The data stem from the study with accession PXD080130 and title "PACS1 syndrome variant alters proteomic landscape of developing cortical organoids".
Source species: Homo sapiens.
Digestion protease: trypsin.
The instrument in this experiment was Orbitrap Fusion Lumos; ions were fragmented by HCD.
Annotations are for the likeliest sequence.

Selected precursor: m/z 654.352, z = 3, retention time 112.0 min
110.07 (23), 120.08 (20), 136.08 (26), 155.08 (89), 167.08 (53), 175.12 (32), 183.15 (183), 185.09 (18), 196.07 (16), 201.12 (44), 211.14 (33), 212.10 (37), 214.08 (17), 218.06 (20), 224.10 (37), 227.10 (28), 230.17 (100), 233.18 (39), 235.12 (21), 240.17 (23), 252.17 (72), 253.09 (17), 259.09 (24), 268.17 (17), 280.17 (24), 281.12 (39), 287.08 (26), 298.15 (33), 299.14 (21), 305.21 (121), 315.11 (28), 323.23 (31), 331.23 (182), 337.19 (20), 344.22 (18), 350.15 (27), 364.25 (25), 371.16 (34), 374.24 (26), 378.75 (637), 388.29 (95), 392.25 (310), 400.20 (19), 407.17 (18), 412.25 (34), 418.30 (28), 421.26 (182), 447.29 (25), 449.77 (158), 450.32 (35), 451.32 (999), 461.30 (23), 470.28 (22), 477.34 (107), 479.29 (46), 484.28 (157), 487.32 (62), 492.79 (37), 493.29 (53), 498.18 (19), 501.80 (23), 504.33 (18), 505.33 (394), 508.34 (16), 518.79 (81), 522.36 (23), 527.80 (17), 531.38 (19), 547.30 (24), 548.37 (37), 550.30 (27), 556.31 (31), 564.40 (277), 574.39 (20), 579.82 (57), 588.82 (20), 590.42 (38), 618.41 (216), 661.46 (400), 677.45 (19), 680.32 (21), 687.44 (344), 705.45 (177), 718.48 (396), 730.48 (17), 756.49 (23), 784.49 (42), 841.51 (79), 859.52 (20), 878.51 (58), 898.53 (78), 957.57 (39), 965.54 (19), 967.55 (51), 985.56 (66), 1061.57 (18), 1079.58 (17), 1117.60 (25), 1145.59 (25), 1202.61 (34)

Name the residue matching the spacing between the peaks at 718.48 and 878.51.
The residue matching the gap of 160.03 is cysteine (C) with carbamidomethylation, residue mass 160.03.

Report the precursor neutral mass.
1960.034 Da, i.e. (m/z − 1.00728) × 3.

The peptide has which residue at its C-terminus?
The residue is lysine (K).

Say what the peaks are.
y1 451.32
y2 564.40
y3 661.46
y3^2 331.23
y4 718.48
y5 878.51
y6 965.54
y8 1079.58
y9^2 588.82
b1 392.25
b2 505.33
b3 618.41
y8-H2O 1061.57
y9-H2O^2 579.82
b2-H2O 487.32
b4-H3PO4 687.44
b5-H3PO4 784.49
b6-H3PO4 841.51
b7-H3PO4 898.53
b8-H3PO4 985.56
b9-H3PO4 1145.59
b10-H3PO4 1202.61
a1 364.25
a2 477.34
a3 590.42
internal PG 155.08
internal PI-CO 183.15
internal PI 211.14
internal PGG 212.10
internal C[Carbamidomethyl]G 218.06
internal GPI 268.17
internal PGGS 299.14
internal C[Carbamidomethyl]GP 315.11
whole tag 305.21

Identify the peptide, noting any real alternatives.
#1 [TMTpro]-SILS[Phospho]PGGSC[Carbamidomethyl]GPIK[TMTpro] - 99%

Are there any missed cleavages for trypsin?
Missed sites: 0.